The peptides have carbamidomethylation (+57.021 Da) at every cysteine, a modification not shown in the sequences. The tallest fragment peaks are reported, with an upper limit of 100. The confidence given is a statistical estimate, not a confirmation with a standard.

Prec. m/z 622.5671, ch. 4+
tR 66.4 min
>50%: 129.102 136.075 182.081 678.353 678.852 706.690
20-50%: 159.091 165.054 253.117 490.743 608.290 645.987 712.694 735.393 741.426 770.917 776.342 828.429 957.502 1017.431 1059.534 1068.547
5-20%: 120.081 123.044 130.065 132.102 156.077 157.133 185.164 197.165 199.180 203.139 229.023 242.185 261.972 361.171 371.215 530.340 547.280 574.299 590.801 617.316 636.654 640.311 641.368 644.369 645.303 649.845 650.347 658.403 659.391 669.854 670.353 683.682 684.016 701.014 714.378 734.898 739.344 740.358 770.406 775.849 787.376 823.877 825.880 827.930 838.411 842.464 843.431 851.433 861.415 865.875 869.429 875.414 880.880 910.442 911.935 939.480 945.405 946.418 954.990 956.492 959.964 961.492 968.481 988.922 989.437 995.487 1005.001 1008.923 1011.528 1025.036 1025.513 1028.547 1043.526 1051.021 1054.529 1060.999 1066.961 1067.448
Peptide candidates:
1. KAVTEQGHELSNEERNLLSVAY	99%
Chemical formula: C106H171N31O38
Precursor error: -0.3 ppm
Share of listed intensity explained: 27%
Bond coverage: 11 of 21
Source protein: 14-3-3 protein beta/alpha (YWHAB, P31946)
Residues: 29-50
Taxon: Homo sapiens
Neutral mass: 2486.239 Da
Peaks accounted for:
- immonium Y, 136.075
- y1, 182.081
- y2, 253.117
- b9²⁺, 490.743
- b10²⁺, 547.280
- b11²⁺, 590.801
- b16³⁺, 608.290
- b17³⁺, 645.987
- b18³⁺, 683.682
- b18³⁺ isotope, 684.016
- b19³⁺, 712.694
- b7, 714.378
- b8, 851.433
- b16²⁺, 911.935
- b17-NH3²⁺, 959.964
- b17²⁺, 968.481
- b19-H2O²⁺, 1059.534
- b19²⁺, 1068.547
Likely co-fragmented peptide: KQSFTM[Oxidation]VADTPENLRL (3+), giving y1 132.102, y5 644.369, b6 739.344, y6 741.426, b7 838.411, y8 957.502

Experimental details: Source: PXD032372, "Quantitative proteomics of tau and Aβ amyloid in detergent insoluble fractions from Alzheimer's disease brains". Species sampled: Homo sapiens. Sample details: material: frontal cortex; clinical group: Alzheimer's disease. Digest: Lys-N. Instrument used: Orbitrap Eclipse. Fragmentation used: HCD.